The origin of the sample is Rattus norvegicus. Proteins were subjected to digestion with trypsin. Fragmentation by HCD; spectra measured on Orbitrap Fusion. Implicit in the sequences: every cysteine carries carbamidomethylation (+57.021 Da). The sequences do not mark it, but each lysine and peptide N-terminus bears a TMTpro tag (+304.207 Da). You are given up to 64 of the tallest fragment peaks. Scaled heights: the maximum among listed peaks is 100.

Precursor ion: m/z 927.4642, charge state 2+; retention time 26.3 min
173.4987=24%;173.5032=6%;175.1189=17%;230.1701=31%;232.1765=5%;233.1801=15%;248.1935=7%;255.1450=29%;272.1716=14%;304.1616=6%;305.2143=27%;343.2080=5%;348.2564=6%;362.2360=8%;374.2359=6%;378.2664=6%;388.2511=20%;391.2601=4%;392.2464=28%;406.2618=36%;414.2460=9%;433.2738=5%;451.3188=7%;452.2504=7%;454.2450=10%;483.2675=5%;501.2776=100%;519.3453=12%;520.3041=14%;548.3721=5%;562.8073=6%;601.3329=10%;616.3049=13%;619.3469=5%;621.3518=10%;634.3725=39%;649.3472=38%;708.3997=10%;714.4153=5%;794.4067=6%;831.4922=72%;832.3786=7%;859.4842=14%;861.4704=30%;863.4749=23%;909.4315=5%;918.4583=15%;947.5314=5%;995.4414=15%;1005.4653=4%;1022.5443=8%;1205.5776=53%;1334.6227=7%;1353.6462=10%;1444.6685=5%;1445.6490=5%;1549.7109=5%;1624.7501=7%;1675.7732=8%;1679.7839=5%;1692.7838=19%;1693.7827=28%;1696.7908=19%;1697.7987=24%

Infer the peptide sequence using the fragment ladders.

At charge 2+, a precursor m/z of 927.4642 gives a neutral mass of 1852.914 Da.

y series (read from the C-terminus; start 19.018, water plus a proton):
y1 175.1189: +156.1011 = R
y2 272.1716: +97.0527 = P
y3 343.2080: +71.0364 = A
y4 414.2460: +71.0380 = A
y5 501.2776: +87.0316 = S
y6 616.3049: +115.0273 = D
y8 832.3786: +216.0737 = a gap consistent with D + T, or E + S
y9 995.4414: +163.0628 = Y
y11 1205.5776: +210.1362 = a gap consistent with L/I + P
y12 1334.6227: +129.0451 = E
From the last y ion to the whole peptide (MH+): 519.30 = a gap consistent with N + T, or Q + S, after taking off the terminal +304.21

b series from the N-terminal end, starting value H+ (1.007):
b1 392.2464: +391.2391 = S with the terminal +304.21
b2 520.3041: +128.0577 = Q
b3 649.3472: +129.0431 = E
b5 859.4842: +210.1370 = a gap consistent with L/I + P
b6 1022.5443: +163.0601 = Y
b(n) 1353.6462: +331.1019 = an unread stretch

Putting the steps together: SQE(210.1370 Da)Y(216.0737 Da)DSAAPR. This is not a full sequence.

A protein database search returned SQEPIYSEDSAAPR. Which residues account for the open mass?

PI accounts for the 210.1370 gap (calc. 210.137).
SE accounts for the 216.0737 gap (calc. 216.075).
Whole peptide: calculated 1852.913 Da, measured 1852.914.

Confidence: very high
Peak identities:
ion	m/z
y1	175.1189
y2-NH3	255.1450
y2	272.1716
intact tag	305.2143
y3	343.2080
b1	392.2464
y4	414.2460
y5-H2O	483.2675
y5	501.2776
b2	520.3041
y6	616.3049
a3	621.3518
b3	649.3472
a5	831.4922
y8	832.3786
b5	859.4842
p-H2O^2	918.4583
y9	995.4414
b6	1022.5443
y11	1205.5776
y12	1334.6227
b9	1353.6462
y13-H2O	1444.6685
y13-NH3	1445.6490